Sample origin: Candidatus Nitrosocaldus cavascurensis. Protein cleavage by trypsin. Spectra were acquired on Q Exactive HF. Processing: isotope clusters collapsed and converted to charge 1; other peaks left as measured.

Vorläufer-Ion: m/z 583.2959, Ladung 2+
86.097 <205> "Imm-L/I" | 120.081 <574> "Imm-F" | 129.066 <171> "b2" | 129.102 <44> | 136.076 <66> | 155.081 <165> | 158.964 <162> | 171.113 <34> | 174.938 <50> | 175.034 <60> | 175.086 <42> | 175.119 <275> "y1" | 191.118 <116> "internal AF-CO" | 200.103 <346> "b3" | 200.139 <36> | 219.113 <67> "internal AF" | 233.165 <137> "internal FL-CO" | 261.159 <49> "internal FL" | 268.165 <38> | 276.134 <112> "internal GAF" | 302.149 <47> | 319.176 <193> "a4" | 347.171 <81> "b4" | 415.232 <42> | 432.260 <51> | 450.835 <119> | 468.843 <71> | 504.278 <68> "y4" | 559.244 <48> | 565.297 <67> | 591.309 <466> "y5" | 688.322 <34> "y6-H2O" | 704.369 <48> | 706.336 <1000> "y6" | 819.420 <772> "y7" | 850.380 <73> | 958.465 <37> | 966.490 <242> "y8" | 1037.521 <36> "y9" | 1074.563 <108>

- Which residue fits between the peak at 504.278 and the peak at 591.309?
  Here the gap is 87.031, a match for serine (S) with its residue mass of 87.032.

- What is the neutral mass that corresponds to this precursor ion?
  That works out to 1164.577 Da: (m/z − 1.00728) × 2.

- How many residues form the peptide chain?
  11 residues long.

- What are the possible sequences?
  AGAFLDSTLDR (high)

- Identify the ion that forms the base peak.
  The peak at m/z 706.336 is assigned to y6, which represents the last 6 residues (DSTLDR), charge 1+.

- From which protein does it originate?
  Archaetidylinositol phosphate synthase (NCAV_0754, A0A2K5AQN0), residues 86 to 96.